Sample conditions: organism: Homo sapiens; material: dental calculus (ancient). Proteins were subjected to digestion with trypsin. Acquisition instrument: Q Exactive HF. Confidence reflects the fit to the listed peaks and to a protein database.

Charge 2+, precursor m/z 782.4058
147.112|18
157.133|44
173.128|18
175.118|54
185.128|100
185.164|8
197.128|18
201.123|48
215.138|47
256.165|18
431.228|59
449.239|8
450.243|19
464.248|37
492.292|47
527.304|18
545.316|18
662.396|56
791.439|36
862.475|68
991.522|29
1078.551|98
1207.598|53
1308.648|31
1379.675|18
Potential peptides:
#1 IAATESQ[Deamidated]AEGIGLFR, secure
Modifications: deamidation on Q7 | Precursor error: +1.9 ppm | Cleavages seen: 10 of 14 | Order not fixed by the main ion series: I1-A2, G10-I11, G12-F14
Peak labels: 157.133 (a2), 175.118 (y1), 185.128 (b2), 256.165 (b3), 492.292 (y4), 662.396 (y6), 791.439 (y7), 862.475 (y8), 991.522 (y9), 1078.551 (y10), 1207.598 (y11), 1308.648 (y12), 1379.675 (y13)